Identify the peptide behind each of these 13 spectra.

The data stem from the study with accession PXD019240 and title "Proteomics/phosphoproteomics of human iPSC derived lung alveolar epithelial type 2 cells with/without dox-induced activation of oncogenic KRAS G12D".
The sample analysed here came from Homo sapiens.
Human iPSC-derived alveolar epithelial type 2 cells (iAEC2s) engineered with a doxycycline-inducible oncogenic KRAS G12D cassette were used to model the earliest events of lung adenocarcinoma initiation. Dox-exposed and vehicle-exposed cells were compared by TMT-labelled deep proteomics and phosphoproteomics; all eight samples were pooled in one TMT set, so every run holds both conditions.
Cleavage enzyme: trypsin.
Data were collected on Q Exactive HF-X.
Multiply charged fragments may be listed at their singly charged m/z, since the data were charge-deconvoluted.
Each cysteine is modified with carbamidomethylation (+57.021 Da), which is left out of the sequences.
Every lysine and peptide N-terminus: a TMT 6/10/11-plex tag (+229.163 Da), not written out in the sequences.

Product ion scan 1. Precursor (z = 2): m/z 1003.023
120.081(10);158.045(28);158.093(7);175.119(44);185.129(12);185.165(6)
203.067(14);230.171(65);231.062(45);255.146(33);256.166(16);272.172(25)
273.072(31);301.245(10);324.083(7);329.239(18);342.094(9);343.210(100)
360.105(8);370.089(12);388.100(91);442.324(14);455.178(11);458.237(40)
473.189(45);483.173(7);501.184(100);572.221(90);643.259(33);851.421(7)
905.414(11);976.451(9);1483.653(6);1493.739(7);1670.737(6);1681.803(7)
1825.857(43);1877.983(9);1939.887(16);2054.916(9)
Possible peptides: {"VLIGTYYDNFCAIAR": "90%"}
Modifications: only the fixed ones; Order not fixed by the main ion series: I3-D8, N9-A14
What each peak is: 230.171 tag ion | 175.119 y1 | 329.239 b1 | 442.324 b2 | 301.245 a1 | 120.081 immonium F | 158.093 y1-NH3 | 851.421 y7

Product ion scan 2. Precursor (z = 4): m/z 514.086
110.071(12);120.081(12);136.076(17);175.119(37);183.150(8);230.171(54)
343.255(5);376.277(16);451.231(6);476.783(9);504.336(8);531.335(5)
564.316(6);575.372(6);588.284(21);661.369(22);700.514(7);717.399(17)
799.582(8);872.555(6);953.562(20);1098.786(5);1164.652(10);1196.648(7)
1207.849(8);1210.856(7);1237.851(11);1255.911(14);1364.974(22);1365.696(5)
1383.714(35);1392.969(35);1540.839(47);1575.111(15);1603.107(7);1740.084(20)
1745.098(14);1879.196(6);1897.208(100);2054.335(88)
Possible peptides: {"IKVVKHPIFER": "99%"}
Modifications: only the fixed ones; Order not fixed by the main ion series: V4-K5, F9-E10
What each peak is: 230.171 tag ion | 175.119 y1 | 1392.969 b6 | 1364.974 a6 | 661.369 y5 | 1575.111 a8 | 1255.911 b5 | 120.081 immonium F | 110.071 immonium H | 799.582 b3 | 1603.107 b8 | 700.514 b2 | 451.231 y3 | 564.316 y4 | 343.255 b1

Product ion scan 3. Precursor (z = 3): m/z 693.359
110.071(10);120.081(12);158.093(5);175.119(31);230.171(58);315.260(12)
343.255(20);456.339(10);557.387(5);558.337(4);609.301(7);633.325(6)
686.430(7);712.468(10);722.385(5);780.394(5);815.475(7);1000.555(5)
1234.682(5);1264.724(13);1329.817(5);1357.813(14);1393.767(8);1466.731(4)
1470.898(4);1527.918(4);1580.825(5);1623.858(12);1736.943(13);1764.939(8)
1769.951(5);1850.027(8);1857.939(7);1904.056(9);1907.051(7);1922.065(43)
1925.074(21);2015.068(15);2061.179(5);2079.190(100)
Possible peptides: {"SMQGFPFYDKPM[Oxidation]R": "90%"}
Modifications: oxidation on M12; Order not fixed by the main ion series: S1-G4, P6-M12
What each peak is: 230.171 tag ion | 175.119 y1 | 120.081 immonium F | 712.468 y4-CH4SO | 633.325 b4 | 1234.682 y8-CH4SO | 780.394 b5 | 158.093 y1-NH3

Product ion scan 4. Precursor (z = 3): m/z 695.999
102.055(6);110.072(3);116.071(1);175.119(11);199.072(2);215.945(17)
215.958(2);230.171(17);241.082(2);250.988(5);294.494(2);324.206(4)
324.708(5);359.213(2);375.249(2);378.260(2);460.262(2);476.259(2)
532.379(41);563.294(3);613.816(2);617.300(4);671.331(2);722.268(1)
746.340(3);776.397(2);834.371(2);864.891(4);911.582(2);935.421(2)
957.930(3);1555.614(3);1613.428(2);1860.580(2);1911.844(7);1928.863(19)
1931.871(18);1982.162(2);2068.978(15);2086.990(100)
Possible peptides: {"EEEESESSTSDDKR": "90%"}
Modifications: only the fixed ones; Order not fixed by the main ion series: S5-D11
What each peak is: 532.379 y2 | 230.171 tag ion | 175.119 y1 | 102.055 immonium E | 617.300 b3 | 324.206 y3^2+ | 746.340 b4 | 359.213 b1 | 460.262 a2

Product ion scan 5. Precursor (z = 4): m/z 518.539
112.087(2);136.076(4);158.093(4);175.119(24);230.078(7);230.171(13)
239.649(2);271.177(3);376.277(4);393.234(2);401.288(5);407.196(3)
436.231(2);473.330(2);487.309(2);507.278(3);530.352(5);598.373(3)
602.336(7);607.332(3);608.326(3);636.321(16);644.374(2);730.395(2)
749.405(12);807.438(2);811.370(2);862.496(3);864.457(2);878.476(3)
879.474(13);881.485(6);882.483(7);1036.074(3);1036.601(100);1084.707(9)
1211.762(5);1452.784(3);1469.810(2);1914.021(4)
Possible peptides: {"SLGDQYVKDEFRR": "99%"}
Modifications: only the fixed ones; Order not fixed by the main ion series: S1-G3, Y6-D9, F11-R12
What each peak is: 175.119 y1 | 230.171 tag ion | 602.336 b4 | 158.093 y1-NH3 | 136.076 immonium Y | 607.332 y4 | 1036.074 p^2+ | 1452.784 y9-NH3 | 487.309 b3 | 112.087 immonium R-NH3 | 239.649 y3^2+ | 1469.810 y9 | 730.395 b5

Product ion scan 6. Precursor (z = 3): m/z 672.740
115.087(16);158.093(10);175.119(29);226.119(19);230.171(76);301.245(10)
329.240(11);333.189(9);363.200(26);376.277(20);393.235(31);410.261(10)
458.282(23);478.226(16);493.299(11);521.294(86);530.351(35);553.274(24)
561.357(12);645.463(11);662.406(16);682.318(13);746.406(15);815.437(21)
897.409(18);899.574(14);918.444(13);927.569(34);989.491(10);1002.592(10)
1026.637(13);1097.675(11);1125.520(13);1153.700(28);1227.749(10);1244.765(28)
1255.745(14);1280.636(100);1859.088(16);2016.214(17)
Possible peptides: {"KGPGEVAGTVTGQK": "90%"}
Modifications: only the fixed ones; Order not fixed by the main ion series: K1-E5, G8-T9, G12-Q13
What each peak is: 230.171 tag ion | 927.569 b5 | 376.277 y1 | 2016.214 p | 662.406 y4 | 1255.745 b9 | 899.574 a5 | 1026.637 b6 | 561.357 y3 | 1097.675 b7 | 1227.749 a9

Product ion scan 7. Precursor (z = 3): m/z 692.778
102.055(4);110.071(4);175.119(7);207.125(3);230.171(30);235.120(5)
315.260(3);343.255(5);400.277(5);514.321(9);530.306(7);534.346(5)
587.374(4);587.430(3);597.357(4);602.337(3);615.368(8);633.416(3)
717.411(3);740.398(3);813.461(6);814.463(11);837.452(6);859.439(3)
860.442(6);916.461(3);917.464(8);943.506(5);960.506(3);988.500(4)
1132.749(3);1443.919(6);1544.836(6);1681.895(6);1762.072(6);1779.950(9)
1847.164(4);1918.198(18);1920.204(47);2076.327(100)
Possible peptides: {"KVEEAAKVTGK": "90%"}
Modifications: only the fixed ones; Order not fixed by the main ion series: V2-E4, A5-K7, T9-K11
What each peak is: 2076.327 p | 230.171 tag ion | 1443.919 b7 | 534.346 y3 | 102.055 immonium E | 587.430 b1 | 1132.749 y7 | 633.416 y4

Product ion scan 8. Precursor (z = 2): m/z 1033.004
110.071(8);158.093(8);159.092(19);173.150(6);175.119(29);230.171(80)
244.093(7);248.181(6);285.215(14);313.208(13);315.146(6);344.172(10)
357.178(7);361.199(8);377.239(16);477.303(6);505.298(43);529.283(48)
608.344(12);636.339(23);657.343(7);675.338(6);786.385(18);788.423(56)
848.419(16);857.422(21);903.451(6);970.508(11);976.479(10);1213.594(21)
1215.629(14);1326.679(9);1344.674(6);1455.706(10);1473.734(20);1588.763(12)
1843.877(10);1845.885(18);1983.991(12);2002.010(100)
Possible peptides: {"M[Oxidation]TDQEAIQDLWQWR": "99%"}
Modifications: oxidation on M1; Order not fixed by the main ion series: M1-Q4, A6-Q8, W11-Q12
What each peak is: 230.171 tag ion | 788.423 y5 | 529.283 b3-CH4SO | 175.119 y1 | 1213.594 b9-CH4SO | 857.422 b6-CH4SO | 159.092 immonium W | 786.385 b5-CH4SO | 1215.629 y9 | 970.508 b7-CH4SO | 1455.706 y11-NH3 | 344.172 y2-NH3 | 1326.679 b10-CH4SO | 361.199 y2 | 158.093 y1-NH3 | 657.343 b4-CH4SO | 357.178 internal-IQD | 675.338 y4 | 903.451 y6 | 1344.674 y10

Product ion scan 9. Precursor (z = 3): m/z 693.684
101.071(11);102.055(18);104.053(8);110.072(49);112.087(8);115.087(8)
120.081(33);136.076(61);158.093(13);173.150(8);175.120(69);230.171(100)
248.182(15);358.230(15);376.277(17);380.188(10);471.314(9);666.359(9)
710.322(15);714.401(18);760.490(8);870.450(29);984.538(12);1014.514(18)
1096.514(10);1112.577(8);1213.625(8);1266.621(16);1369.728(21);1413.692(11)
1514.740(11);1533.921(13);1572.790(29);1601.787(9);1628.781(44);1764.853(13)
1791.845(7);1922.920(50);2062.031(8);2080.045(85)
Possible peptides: {"YDSDRTELGFTNYIR": "99%"}
Modifications: only the fixed ones; Order not fixed by the main ion series: Y1-D4
What each peak is: 230.171 tag ion | 175.120 y1 | 136.076 immonium Y | 1628.781 b12 | 120.081 immonium F | 870.450 y7 | 1369.728 y11 | 102.055 immonium E | 1266.621 b9 | 710.322 b4 | 158.093 y1-NH3 | 1413.692 b10 | 1514.740 b11 | 1096.514 b7 | 666.359 y5 | 112.087 immonium R-NH3 | 1213.625 y10 | 1112.577 y9 | 1791.845 b13

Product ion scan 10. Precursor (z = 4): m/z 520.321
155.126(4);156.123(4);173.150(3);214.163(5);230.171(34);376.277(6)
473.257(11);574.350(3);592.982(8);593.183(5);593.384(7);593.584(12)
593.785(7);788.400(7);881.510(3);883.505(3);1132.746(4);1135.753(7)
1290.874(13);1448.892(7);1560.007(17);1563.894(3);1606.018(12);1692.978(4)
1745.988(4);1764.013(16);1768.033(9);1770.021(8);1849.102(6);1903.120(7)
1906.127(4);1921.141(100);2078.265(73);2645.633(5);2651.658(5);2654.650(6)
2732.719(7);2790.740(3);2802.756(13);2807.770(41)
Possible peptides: {"QDISDKKAEK": "90%"}
Modifications: only the fixed ones; Order not fixed by the main ion series: I3-D5, K6-E9
What each peak is: 2078.265 p | 230.171 tag ion | 1290.874 y5 | 1606.018 y8 | 473.257 b2 | 788.400 b5 | 376.277 y1 | 574.350 y9^3+

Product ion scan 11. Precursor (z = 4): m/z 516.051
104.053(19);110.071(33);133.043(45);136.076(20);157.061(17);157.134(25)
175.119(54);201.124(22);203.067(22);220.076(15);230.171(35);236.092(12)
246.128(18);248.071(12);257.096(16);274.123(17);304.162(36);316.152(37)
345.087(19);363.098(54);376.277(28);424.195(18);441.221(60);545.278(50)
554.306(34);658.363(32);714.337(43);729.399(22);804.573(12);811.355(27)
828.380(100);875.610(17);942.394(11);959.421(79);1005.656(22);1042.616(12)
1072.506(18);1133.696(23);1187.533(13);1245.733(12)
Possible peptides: {"EADLAAQEEAAKK": "99%"}
Modifications: only the fixed ones; Order not fixed by the main ion series: E1-D3, A6-Q7, A11-K12
What each peak is: 545.278 b3 | 230.171 tag ion | 658.363 b4 | 376.277 y1 | 1133.696 y6 | 729.399 b5 | 875.610 y4 | 804.573 y3

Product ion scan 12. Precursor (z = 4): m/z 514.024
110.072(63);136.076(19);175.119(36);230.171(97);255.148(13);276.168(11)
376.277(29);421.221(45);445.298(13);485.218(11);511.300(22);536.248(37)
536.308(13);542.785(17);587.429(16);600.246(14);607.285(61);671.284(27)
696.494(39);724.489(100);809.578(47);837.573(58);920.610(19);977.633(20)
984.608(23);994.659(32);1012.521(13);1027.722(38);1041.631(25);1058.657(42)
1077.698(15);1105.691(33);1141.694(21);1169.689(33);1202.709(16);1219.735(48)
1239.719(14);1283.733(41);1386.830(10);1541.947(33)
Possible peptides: {"KHIM[Oxidation]GQNVADYM[Oxidation]R": "99%"}
Modifications: oxidation on M4 and oxidation on M12; Order not fixed by the main ion series: Y11-M12
What each peak is: 724.489 b2 | 230.171 tag ion | 110.072 immonium H | 607.285 y5-CH4SO | 837.573 b3 | 1219.735 b7-CH4SO | 809.578 a3 | 421.221 y3-CH4SO | 1283.733 b7 | 696.494 a2 | 536.248 y4-CH4SO | 175.119 y1 | 1105.691 b6-CH4SO | 1169.689 b6 | 671.284 y5 | 1041.631 b5 | 984.608 b4 | 1141.694 a6 | 977.633 b5-CH4SO | 136.076 immonium Y | 920.610 b4-CH4SO | 587.429 b1 | 600.246 y4 | 485.218 y3

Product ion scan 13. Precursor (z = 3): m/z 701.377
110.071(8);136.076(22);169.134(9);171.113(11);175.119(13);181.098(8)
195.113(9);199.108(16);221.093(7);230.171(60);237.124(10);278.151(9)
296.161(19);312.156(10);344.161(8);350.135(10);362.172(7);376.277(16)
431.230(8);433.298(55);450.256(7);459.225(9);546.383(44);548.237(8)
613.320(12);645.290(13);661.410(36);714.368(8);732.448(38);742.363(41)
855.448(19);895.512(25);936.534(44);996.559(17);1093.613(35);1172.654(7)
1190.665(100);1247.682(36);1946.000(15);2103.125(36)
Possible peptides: {"YGYEIPVDMLCKR": "99%"}
Modifications: only the fixed ones; Order not fixed by the main ion series: Y1-G2, P6-D8, M9-K12
What each peak is: 230.171 tag ion | 936.534 y5 | 742.363 b4 | 1247.682 y8 | 136.076 immonium Y | 855.448 b5 | 175.119 y1 | 613.320 b3 | 312.156 internal-PVD | 350.135 internal-GYE | 459.225 internal-VDML | 714.368 a4 | 450.256 b2